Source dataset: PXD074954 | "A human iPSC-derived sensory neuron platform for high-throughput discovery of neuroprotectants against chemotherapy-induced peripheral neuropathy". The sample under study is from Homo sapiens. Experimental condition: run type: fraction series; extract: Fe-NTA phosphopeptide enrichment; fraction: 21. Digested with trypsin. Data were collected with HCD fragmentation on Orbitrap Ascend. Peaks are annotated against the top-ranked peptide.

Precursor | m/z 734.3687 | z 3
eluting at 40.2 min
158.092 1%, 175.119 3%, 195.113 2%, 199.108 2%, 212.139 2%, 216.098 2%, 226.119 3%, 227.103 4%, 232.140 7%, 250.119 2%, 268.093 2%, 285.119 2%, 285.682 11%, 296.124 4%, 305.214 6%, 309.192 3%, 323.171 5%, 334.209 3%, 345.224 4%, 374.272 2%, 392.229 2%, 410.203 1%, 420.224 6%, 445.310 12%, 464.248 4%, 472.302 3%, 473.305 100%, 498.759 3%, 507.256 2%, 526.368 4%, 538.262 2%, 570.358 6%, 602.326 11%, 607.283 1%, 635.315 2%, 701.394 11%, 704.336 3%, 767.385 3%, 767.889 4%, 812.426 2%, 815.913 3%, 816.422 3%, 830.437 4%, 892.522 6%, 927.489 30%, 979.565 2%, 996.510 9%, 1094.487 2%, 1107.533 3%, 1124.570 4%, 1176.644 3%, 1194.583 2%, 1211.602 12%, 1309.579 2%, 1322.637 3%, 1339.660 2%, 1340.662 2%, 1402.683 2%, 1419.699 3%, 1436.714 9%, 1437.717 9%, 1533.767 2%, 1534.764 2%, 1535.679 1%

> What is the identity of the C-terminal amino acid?
Arginine, written R.

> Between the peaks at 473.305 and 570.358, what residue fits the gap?
The gap equals 97.053 and corresponds to proline (P), which has a residue mass of 97.053.

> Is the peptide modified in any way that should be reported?
Yes. Mods: a TMTpro tag on the N-terminus and phosphorylation on S9.

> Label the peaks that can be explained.
y_1-NH3 at 158.092 | y_1 at 175.119 | int(PP) at 195.113 | int(PE-CO) at 199.108 | int(QS) at 216.098 | int(PQ) at 226.119 | int(PE) at 227.103 | y_2 at 232.140 | intact tag at 305.214 | int(PPQ) at 323.171 | y_3 at 345.224 | a_1 at 374.272 | int(PPQS) at 410.203 | int(PPPQ) at 420.224 | a_2 at 445.310 | y_8++ at 464.248 | b_2 at 473.305 | y_9-H3PO4++ at 498.759 | int(PPPQS) at 507.256 | int(PPQSQ) at 538.262 | b_3 at 570.358 | y_5 at 602.326 | int(PPPQSQ) at 635.315 | y_6 at 701.394 | y_14-H3PO4++ at 767.385 | y_14-H3PO4++ isotope at 767.889 | y_7-H2O at 812.426 | y_15-H3PO4++ at 815.913 | y_15-H3PO4++ isotope at 816.422 | y_7 at 830.437 | b_6 at 892.522 | y_8 at 927.489 | y_9-H3PO4 at 996.510 | y_9 at 1094.487 | y_10-H3PO4 at 1124.570 | y_11-H3PO4 at 1211.602 | y_11 at 1309.579 | y_12-H3PO4 at 1339.660 | y_12-H3PO4 isotope at 1340.662 | y_13-H3PO4 at 1436.714 | y_13-H3PO4 isotope at 1437.717 | y_14-H3PO4 at 1533.767 | y_14-H3PO4 isotope at 1534.764

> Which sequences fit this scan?
1) [TMTpro]-PAPPPQSQS[Phospho]PEVEQLGR - very strong, 99%